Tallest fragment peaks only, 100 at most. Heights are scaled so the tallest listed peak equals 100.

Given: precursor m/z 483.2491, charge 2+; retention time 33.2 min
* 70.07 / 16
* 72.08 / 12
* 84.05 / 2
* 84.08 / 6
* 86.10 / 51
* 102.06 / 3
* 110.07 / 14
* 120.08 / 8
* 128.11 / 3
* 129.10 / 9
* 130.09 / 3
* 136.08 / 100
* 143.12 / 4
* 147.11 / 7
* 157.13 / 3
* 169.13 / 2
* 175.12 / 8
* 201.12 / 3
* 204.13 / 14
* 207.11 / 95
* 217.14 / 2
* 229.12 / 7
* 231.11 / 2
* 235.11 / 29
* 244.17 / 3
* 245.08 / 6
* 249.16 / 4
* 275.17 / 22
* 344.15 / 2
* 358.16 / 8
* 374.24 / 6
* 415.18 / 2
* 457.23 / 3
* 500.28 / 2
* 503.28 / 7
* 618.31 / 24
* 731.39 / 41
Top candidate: AYLDEVAGK - confident, 99%
Modifications: none
Chemical formula: C43H68N10O15
Mass error: -3.0 ppm
Observed mass: 964.484 Da
Order not shown by the fragments: A1-Y2
Ion assignments: 136.08 is Imm-Y, 207.11 is a2, 86.10 is Imm-L/I, 731.39 is y7, 235.11 is b2, 618.31 is y6, 275.17 is y3, 204.13 is y2, 72.08 is Imm-V, 129.10 is y1-H2O, 358.16 is int(LDE), 503.28 is y5, 147.11 is y1, 229.12 is int(LD), 245.08 is int(DE), 374.24 is y4, 84.08 is Imm-K-NH3, 201.12 is int(LD-CO), 457.23 is int(LDEV), 130.09 is y1-NH3, 102.06 is Imm-E, 344.15 is int(DEV), 415.18 is int(DEVA), 84.05 is Imm-E-H2O

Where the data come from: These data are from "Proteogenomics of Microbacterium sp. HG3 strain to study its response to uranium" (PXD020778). The sample originates from Microbacterium sp. Sample details: strain: HG3. Peptides were generated by digestion with trypsin. Data were collected on Q Exactive HF.